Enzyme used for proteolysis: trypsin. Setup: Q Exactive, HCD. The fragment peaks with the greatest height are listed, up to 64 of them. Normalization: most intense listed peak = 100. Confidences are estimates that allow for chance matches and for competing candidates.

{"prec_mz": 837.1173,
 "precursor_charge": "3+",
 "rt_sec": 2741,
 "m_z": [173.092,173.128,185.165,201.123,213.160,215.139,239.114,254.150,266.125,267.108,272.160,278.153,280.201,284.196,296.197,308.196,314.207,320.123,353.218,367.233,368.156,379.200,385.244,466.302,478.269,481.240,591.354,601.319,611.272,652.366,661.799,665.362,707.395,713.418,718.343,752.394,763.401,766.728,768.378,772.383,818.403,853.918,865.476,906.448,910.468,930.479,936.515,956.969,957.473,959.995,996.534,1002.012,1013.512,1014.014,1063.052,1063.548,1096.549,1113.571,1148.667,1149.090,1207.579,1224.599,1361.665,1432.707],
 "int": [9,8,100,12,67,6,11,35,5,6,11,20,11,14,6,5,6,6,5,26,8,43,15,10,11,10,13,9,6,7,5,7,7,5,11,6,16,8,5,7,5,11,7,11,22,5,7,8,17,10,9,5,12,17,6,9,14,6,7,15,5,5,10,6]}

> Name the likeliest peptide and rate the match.
- LVATVITHELAHQWFGDLVTMK, very strong, 99%

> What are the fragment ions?
173.092 = AT internal, 173.128 = TV-CO internal, 185.165 = a2, 201.123 = TV internal, 213.160 = b2, 215.139 = IT internal, 239.114 = TH internal, 254.150 = VAT-H2O internal, 266.125 = HQ internal, 267.108 = HE internal, 272.160 = VAT internal, 278.153 = y2, 284.196 = b3, 296.197 = TVI-H2O internal, 314.207 = TVI internal, 320.123 = FGD internal, 367.233 = b4-H2O, 368.156 = THE internal, 379.200 = y3, 385.244 = b4, 466.302 = b5-H2O, 478.269 = y4, 481.240 = ITHE internal, 591.354 = y5, 707.395 = b13 2+, 763.401 = y7, 906.448 = y15 2+, 910.468 = y8, 956.969 = y16 2+, 957.473 = y16 2+ 13C, 959.995 = b17 2+, 1013.512 = y17 2+, 1014.014 = y17 2+ 13C, 1063.052 = y18 2+, 1063.548 = y18 2+ 13C, 1096.549 = y9, 1113.571 = y19 2+, 1148.667 = b11, 1149.090 = y20 2+, 1207.579 = y10-NH3, 1224.599 = y10, 1361.665 = y11, 1432.707 = y12